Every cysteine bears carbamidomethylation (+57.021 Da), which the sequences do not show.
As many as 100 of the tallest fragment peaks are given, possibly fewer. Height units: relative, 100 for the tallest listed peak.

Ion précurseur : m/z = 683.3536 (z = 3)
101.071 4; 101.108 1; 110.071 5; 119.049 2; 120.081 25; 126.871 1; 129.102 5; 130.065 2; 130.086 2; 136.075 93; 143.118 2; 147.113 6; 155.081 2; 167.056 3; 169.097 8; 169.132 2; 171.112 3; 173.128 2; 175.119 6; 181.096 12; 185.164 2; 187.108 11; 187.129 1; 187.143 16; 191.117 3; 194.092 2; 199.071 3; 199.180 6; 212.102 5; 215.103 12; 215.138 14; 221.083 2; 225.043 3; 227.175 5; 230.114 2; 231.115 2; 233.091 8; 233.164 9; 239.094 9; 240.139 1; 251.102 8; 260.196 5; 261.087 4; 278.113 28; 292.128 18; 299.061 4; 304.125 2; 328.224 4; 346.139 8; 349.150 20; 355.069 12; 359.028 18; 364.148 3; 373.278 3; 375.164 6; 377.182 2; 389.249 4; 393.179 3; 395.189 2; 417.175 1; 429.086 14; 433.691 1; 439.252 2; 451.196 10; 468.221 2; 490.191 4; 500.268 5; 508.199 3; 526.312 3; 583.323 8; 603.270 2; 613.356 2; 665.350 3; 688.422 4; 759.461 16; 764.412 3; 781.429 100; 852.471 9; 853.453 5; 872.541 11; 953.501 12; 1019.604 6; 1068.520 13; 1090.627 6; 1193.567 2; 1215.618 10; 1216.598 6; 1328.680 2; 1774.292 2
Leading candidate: VDYQTIIFDTAPTGHTLR
Reliability: 0.99
Chemical formula: C92H142N24O29
Calculated monoisotopic mass: 2047.0375 Da
Precursor error: +0.7 ppm
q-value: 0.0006
Protein: Guanine nucleotide exchange factor (DASC09_038700, A0AAV5QQH0)
Location: 158-175
Order taken from the database: V1-D2, Y3-I6, F8-D9, P12-T13, T16-L17
Marked peaks: 101.071 -> immonium Q; 110.071 -> immonium H; 120.081 -> immonium F; 136.075 -> immonium Y; 169.097 -> int. AP; 175.119 -> y1; 187.108 -> a2; 187.143 -> int. TI-28; 199.180 -> int. II-28; 212.102 -> int. QT-18; 215.103 -> b2; 215.138 -> int. TI; 227.175 -> int. II; 230.114 -> int. QT; 292.128 -> int. YQ; 328.224 -> int. TII; 346.139 -> int. FDT-18; 364.148 -> int. FDT; 375.164 -> int. YQT-18; 389.249 -> y3; 393.179 -> int. YQT; 508.199 -> int. DYQT; 526.312 -> y4; 583.323 -> y5; 764.412 -> y7-17; 781.429 -> y7; 852.471 -> y8; 953.501 -> y9; 1215.618 -> y11; 1328.680 -> y12

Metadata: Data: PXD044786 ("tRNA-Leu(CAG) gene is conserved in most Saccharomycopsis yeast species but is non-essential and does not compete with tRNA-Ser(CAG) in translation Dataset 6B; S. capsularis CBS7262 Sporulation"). Material from Saccharomycopsis capsularis was analysed. Recorded for this sample: strain: CBS7262; material: cells; treatment: sporulation conditions; medium: YM agar; time: 24 days at 25°C. The proteins underwent trypsin digestion. Mass spectrometer used: Q Exactive. Multiply charged fragments may be listed at their singly charged m/z, since the data were charge-deconvoluted.